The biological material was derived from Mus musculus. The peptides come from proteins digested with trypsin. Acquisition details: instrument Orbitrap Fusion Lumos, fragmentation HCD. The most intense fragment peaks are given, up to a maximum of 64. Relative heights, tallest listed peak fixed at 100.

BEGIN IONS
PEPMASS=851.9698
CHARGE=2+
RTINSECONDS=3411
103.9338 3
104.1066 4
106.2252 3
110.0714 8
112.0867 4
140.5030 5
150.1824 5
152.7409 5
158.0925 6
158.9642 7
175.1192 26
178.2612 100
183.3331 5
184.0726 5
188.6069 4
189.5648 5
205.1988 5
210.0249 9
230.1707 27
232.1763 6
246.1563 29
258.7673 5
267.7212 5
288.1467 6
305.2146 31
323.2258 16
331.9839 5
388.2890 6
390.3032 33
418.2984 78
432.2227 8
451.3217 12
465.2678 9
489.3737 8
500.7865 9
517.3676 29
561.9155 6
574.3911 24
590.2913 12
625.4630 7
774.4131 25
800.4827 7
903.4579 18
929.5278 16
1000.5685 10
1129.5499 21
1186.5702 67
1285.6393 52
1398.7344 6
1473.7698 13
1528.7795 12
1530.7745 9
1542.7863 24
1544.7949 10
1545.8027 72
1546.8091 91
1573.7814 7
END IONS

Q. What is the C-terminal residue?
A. Arginine, R.

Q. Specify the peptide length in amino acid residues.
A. 14 residues.

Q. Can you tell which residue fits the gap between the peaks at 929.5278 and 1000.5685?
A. Peak-to-peak difference 71.0407; matches alanine (A), residue mass 71.0371.

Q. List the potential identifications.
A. (tmtpro)-LVGPEEALSAGEAR
Est. probability: 99%
Next best: nothing close

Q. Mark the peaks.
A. y1 at 175.1192, y2 at 246.1563, y4 at 432.2227, y6 at 590.2913, y8 at 774.4131, y9 at 903.4579, y11 at 1129.5499, y12 at 1186.5702, y13 at 1285.6393, b1 at 418.2984, b2 at 517.3676, b3 at 574.3911, b5 at 800.4827, b6 at 929.5278, b7 at 1000.5685, y1-NH3 at 158.0925, a1 at 390.3032, a2 at 489.3737, immonium R-NH3 at 112.0867, tag ion at 305.2146

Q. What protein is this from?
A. Multifunctional procollagen lysine hydroxylase and glycosyltransferase LH3 (Plod3, Q9R0E1), residues 362 to 375.

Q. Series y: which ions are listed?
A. y1, y2, y4, y6, y8, y9, y11, y12 and y13.

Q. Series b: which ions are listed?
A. b1, b2, b3, b5, b6 and b7.